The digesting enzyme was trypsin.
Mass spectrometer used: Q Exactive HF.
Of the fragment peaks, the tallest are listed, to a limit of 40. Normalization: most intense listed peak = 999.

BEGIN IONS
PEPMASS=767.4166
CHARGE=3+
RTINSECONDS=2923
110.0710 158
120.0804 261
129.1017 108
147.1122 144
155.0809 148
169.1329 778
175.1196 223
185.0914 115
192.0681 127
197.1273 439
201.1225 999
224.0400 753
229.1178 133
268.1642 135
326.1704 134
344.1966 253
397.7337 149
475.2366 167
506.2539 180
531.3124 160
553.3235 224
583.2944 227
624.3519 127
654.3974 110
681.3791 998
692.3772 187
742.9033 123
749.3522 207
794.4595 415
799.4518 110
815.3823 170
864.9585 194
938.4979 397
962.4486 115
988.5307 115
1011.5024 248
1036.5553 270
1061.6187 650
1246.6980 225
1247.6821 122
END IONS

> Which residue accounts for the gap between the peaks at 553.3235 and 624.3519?
The separation is 71.0284, consistent with alanine (A) at residue mass 71.0371.

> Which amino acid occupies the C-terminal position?
It is arginine (R).

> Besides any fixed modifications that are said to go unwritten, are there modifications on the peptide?
No, there is none to report.

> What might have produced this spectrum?
DIPVFMITHGQPGLLGAGAHLR, firm, 99%

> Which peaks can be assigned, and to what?
* 201.1225 = a2
* 681.3791 = y7
* 169.1329 = PV-CO internal
* 1061.6187 = y11
* 197.1273 = PV internal
* 794.4595 = y8
* 938.4979 = b19++
* 1036.5553 = y20++
* 120.0804 = immonium F
* 344.1966 = PVF internal
* 1246.6980 = y13
* 553.3235 = y5
* 175.1196 = y1
* 864.9585 = y17++
* 692.3772 = y14++
* 475.2366 = PVFM internal
* 531.3124 = y11++
* 110.0710 = immonium H
* 397.7337 = y8++
* 155.0809 = PG internal
* 268.1642 = PGL internal
* 326.1704 = b3
* 229.1178 = b2
* 624.3519 = y6
* 742.9033 = y15++
* 799.4518 = y16++

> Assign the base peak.
m/z 201.1225 is due to a2, that is, the first 2 residues (DI), charge 1+, minus CO.